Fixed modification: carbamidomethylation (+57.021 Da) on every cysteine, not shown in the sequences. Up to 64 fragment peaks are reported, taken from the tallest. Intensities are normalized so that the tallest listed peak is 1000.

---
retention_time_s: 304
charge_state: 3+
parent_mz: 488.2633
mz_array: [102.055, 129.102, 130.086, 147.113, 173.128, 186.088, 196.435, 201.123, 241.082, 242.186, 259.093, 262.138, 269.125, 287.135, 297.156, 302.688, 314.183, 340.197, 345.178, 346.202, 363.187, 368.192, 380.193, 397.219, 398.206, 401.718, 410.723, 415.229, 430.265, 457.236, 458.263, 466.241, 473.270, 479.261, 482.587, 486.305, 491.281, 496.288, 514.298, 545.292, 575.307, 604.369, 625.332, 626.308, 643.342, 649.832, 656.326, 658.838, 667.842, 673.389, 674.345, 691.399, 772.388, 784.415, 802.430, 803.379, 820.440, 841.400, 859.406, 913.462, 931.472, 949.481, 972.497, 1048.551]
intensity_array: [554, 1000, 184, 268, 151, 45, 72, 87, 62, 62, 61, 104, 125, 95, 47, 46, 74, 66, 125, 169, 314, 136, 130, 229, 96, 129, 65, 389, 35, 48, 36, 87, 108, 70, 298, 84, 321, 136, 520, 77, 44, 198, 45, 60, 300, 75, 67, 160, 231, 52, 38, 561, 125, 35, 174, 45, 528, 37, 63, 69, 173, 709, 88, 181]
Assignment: KGGATVEESLKTDK (0.99)
PTMs: none | Calculated monoisotopic mass: 1461.7675 Da | Matched intensity: 91% | Bond coverage: 11 of 13 | From protein: dihydroorotase (SMACR_05564, A0A8S8ZXF4) | Position in protein: 326-339 | Species: Sordaria macrospora | Precursor neutral mass: 1461.768 Da
Marked peaks: 129.102: y1-H2O, 949.481: y8, 691.399: y6, 102.055: immonium E, 820.440: y7, 514.298: b6, 415.229: b5, 491.281: y4, 363.187: y3, 643.342: b7, 482.587: prec-NH3+++, 147.113: y1, 667.842: y13++, 397.219: b5-H2O, 604.369: y5, 130.086: y1-NH3, 1048.551: y9, 802.430: y7-H2O, 931.472: y8-H2O, 346.202: y6++, 658.838: b13++, 173.128: internal TV-CO, 496.288: b6-H2O, 401.718: y7-H2O++, 772.388: b8, 345.178: y3-H2O, 473.270: y4-H2O, 262.138: y2, 398.206: b5-NH3, 287.135: internal GGAT, 972.497: b10, 466.241: y8-H2O++, 201.123: internal TV, 486.305: a6, 649.832: b13-H2O++, 314.183: b4, 410.723: y7++, 859.406: b9, 241.082: internal EE-H2O, 242.186: internal LK, 259.093: internal EE, 626.308: b7-NH3, 673.389: y6-H2O, 297.156: b4-NH3, 302.688: y5++, 186.088: internal GGA, 625.332: b7-H2O, 575.307: y10++, 841.400: b9-H2O, 458.263: internal ESLK, 430.265: internal SLKT

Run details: This one is from Sordaria macrospora. Sample details: strain: R19027 (wild type); genotype: wild type; genome: PRJNA391581; material: mycelium; time: 7 days; medium: BMM liquid medium; method: trypsin digestion, pH 8. Proteins were digested with trypsin.